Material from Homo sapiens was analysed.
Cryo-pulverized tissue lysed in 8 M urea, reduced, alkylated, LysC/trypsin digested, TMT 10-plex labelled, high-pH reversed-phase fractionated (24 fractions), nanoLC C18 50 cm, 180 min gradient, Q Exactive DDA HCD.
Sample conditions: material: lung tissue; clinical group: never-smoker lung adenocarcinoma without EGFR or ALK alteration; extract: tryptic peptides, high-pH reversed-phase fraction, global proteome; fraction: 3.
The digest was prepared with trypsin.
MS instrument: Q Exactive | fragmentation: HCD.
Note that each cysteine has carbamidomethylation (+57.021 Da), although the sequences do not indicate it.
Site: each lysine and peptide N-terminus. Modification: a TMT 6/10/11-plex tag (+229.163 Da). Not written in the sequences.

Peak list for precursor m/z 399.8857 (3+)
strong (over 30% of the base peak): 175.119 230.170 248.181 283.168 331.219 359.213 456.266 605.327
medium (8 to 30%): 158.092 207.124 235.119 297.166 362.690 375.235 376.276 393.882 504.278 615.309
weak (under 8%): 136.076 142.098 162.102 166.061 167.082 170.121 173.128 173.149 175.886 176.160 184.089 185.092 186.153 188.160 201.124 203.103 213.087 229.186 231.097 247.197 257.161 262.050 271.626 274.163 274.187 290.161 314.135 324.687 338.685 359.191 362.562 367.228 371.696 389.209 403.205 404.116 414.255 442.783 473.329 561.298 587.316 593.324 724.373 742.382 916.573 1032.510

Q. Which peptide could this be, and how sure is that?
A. EPHTETVR
Chance of being right: 99%
Also possible: none

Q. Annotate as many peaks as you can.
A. 158.092 [y1-NH3] | 173.128 [TV-CO internal] | 175.119 [y1] | 201.124 [TV internal] | 203.103 [TE-CO internal] | 207.124 [PH-CO internal] | 213.087 [TE-H2O internal] | 230.170 [intact tag] | 231.097 [TE internal] | 235.119 [PH internal] | 257.161 [y2-NH3] | 274.187 [y2] | 297.166 [b3++] | 331.219 [a1] | 338.685 [b4-H2O++] | 359.213 [b1] | 362.690 [y6-H2O++] | 371.696 [y6++] | 375.235 [y3] | 393.882 [precursor-H2O+++] | 403.205 [b5-H2O++] | 456.266 [b2] | 504.278 [y4] | 587.316 [y5-H2O] | 593.324 [b3] | 605.327 [y5] | 724.373 [y6-H2O] | 742.382 [y6]

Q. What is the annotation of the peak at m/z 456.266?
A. The m/z 456.266 peak is b2, meaning the first 2 residues (EP), charge 1+.

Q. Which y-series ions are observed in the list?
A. y1, y2, y3, y4, y5 and y6.

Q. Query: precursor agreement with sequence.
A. Calculated m/z: 399.8857; error: 0.0 ppm.